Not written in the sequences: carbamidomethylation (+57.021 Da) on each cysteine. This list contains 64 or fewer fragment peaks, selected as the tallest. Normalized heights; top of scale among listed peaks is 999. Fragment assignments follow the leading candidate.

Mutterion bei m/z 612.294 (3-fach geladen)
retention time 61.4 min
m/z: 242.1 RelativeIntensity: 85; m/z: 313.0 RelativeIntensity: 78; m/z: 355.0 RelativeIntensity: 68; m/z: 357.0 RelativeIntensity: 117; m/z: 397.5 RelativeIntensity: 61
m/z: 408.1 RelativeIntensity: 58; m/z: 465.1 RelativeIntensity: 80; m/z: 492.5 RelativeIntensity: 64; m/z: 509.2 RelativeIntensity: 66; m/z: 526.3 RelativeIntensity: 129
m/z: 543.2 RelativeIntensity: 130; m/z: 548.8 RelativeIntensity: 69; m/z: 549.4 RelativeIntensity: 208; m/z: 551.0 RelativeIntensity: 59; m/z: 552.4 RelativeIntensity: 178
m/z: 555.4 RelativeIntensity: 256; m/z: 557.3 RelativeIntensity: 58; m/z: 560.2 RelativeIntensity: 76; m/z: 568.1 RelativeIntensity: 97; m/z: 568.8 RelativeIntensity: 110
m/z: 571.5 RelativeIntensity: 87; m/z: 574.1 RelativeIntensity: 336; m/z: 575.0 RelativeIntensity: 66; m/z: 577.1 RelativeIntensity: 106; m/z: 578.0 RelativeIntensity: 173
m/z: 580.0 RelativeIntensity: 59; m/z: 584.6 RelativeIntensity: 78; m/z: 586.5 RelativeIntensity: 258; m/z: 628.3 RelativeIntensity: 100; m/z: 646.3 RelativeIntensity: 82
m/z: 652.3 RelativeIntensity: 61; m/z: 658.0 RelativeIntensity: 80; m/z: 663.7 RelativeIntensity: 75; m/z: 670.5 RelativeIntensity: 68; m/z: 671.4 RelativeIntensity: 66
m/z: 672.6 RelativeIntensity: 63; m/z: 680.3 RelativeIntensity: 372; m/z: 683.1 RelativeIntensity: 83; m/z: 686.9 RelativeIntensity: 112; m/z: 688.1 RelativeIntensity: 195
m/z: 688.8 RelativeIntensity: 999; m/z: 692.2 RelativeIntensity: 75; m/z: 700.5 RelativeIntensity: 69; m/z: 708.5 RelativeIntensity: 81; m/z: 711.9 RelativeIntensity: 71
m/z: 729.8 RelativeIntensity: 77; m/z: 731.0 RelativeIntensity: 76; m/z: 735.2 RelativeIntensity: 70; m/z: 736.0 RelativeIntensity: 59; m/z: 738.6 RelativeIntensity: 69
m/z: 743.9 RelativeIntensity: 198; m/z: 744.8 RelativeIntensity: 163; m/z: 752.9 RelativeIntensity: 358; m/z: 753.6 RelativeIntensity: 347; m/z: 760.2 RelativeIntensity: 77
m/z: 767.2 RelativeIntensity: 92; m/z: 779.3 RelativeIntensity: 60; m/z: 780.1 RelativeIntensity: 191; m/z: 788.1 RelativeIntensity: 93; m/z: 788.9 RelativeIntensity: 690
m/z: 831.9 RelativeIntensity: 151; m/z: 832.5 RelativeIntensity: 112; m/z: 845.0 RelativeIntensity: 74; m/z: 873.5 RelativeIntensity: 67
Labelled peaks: y3 at 408.1, y4 at 509.2, y6 at 760.2, y7 at 873.5, y11^2 at 688.8, y12^2 at 752.9, y13^2 at 788.9, y14^2 at 831.9, y15^3 at 574.1, b14^2 at 788.1, b15^2 at 845.0, b3-H2O at 242.1, b11-H2O^2 or y10-H2O^2 at 586.5, b6-H2O or y5-H2O at 628.3, y5 or b6 at 646.3
First choice: DGSAEWSTKLNHTFNK
How sure: 0.99
PTMs: none | Share of listed intensity explained: 39% | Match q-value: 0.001 | Residues whose order the peaks leave open: W6-K9, N11-H12

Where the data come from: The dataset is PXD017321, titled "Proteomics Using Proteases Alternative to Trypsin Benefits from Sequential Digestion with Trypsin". The sample analysed here came from Schizosaccharomyces pombe OY26. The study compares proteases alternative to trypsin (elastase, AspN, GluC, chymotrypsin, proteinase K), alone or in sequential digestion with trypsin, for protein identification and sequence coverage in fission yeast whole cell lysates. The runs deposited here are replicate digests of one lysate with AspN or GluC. Conditions of this sample: strain: oy26; material: whole cell lysate; extract: in-gel digest with AspN. The peptides come from proteins digested with Asp-N. Setup: LTQ Orbitrap Elite, CID. Fragment tolerance: 0.5 m/z.